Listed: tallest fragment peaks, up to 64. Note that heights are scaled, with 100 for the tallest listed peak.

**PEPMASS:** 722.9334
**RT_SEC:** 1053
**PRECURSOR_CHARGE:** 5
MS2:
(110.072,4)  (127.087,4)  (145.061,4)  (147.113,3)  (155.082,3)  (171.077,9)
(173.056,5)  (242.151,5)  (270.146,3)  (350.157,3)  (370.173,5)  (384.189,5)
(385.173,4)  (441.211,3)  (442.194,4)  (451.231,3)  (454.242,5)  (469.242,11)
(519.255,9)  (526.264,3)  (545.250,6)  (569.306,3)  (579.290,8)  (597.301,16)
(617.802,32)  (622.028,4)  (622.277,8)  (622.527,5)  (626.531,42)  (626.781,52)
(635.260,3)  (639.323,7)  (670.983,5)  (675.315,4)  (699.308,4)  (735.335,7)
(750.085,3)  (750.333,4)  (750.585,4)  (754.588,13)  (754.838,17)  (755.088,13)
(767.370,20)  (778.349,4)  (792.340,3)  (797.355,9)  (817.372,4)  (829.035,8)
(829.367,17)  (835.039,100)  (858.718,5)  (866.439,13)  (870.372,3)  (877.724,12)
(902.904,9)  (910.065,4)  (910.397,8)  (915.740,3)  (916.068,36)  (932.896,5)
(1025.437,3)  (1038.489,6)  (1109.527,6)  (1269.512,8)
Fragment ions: y(25)^3 at 835.039 | y(12)^2 at 617.802 | b(10) at 767.370 | b(8) at 597.301 | b(11) at 866.439 | y(27)^3 at 877.724 | b(6) at 469.242 | internal P[+15.9949]G at 171.077 | y(18)^2 at 902.904 | y(24)^3 at 797.355 | b(8)-18 at 579.290 | y(6) at 639.323 | y(22)^3 at 735.335 | y(16)^3 at 545.250 | y(26)^3 at 858.718 | internal DG at 173.056 | y(4) at 454.242 | b(5) at 370.173 | internal P[+15.9949]GVN at 384.189 | a(2) at 127.087 | y(16)^2 at 817.372 | y(13)^2 at 675.315 | internal SG at 145.061 | y(23)^3 at 778.349 | imm(H) at 110.072 | b(2) at 155.082 | b(6)-18 at 451.231 | y(1) at 147.113 | b(7) at 526.264 | internal P[+15.9949]GVNG at 441.211 | y(28)^3 at 915.740 | internal P[+15.9949]GV at 270.146 | a(8) at 569.306
Sequences that fit:
  GPSGAVGAP[+15.9949]GVNGAP[+15.9949]GEAGRDGNP[+15.9949]GNDGPP[+15.9949]GRDGQP[+15.9949]GHK: moderate
Measured neutral mass: 3609.631 Da

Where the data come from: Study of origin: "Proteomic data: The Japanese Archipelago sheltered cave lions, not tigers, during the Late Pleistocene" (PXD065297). The sample: organism: Panthera tigris; material: bone; setting: modern museum specimen; extract: ammonium bicarbonate extraction, trypsin digestion. Enzyme: trypsin. The instrument was Orbitrap Exploris 480, and the fragmentation method was HCD.